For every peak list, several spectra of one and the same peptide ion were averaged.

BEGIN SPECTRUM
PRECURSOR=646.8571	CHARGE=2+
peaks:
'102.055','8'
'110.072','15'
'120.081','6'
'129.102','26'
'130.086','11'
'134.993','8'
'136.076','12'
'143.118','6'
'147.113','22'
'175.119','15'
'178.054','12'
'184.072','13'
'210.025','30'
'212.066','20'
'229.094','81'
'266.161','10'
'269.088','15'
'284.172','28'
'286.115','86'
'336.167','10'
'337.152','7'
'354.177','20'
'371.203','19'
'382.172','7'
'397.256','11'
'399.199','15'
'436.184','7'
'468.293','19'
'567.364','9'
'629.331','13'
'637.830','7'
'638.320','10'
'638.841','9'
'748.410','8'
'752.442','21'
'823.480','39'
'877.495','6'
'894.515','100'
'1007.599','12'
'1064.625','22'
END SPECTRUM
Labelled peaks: 147.113 y1 +K | 284.172 y2 +H | 397.256 y3 +L | 468.293 y4 +A | 567.364 y5 +V | 752.442 y7 +NA | 823.480 y8 +A | 894.515 y9 +A | 1007.599 y10 +I | 1064.625 y11 +G | 229.094 b2 +NN | 286.115 b3 +G | 399.199 b4 +I | 129.102 y1-H2O | 130.086 y1-NH3 | 266.161 y2-H2O | 877.495 y9-NH3 | 212.066 b2-NH3 | 269.088 b3-NH3 | 382.172 b4-NH3 | 371.203 a4 | 110.072 imm H
Best candidate: NNGIAANAVALHK
Confidence in the match: secure
Modified residues: none; Theoretical neutral mass: 1291.6997 Da; Cleavages seen: 10 of 12; Order not shown by the fragments: N7-A8

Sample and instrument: The sample comes from Escherichia coli. Fragmentation was carried out by HCD.